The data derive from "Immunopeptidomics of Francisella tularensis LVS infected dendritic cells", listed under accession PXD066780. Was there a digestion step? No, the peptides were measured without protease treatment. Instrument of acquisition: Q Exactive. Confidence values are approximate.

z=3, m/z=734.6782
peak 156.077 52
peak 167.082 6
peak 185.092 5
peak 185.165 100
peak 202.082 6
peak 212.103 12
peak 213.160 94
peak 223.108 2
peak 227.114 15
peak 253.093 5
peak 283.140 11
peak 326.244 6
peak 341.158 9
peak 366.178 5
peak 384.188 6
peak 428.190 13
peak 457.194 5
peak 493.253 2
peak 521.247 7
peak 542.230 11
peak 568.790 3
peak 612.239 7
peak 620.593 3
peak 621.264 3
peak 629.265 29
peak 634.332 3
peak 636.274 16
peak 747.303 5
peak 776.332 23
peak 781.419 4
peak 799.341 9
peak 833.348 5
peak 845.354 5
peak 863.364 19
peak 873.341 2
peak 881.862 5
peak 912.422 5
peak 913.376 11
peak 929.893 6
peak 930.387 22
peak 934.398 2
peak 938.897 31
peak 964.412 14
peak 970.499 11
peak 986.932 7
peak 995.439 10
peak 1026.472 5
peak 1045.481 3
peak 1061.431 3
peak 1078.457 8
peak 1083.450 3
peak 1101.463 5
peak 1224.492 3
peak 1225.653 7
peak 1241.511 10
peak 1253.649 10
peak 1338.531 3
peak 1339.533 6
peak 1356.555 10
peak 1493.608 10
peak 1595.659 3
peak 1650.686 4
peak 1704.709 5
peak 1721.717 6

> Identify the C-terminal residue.
The residue is histidine (H).

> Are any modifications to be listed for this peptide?
None.

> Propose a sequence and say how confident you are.
IVLPNATHDYNTSFSNSNAH
Reliability: 0.99

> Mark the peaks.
{"156.08": "y1 +H", "227.11": "y2 +A", "341.16": "y3 +N", "428.19": "y4 +S", "542.23": "y5 +N", "629.27": "y6 +S", "776.33": "y7 +F", "863.36": "y8 +S", "964.41": "y9 +T", "1078.46": "y10 +N", "1241.51": "y11 +Y", "621.26": "y11^2", "1356.56": "y12 +D", "1493.61": "y13 +H", "747.30": "y13^2", "833.35": "y15^2 +AT", "938.90": "y17^2 +PN", "995.44": "y18^2 +L", "213.16": "b2 +IV", "326.24": "b3 +L", "612.24": "y6-17", "845.35": "y8-18", "1061.43": "y10-17", "1224.49": "y11-17", "1338.53": "y12-18", "881.86": "y16-17^2", "929.89": "y17-18^2", "930.39": "y17-17^2", "986.93": "y18-17^2", "185.17": "a2", "202.08": "int SN", "212.10": "int PN", "253.09": "int HD", "283.14": "int PNA", "384.19": "int PNAT", "521.25": "int PNATH", "636.27": "int PNATHD"}

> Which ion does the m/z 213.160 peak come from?
m/z 213.160 is assigned as b2, that is, the first 2 residues (IV), charge 1+.

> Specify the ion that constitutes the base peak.
The signal at m/z 185.165 corresponds to a2, namely the first 2 residues (IV), charge 1+, minus CO.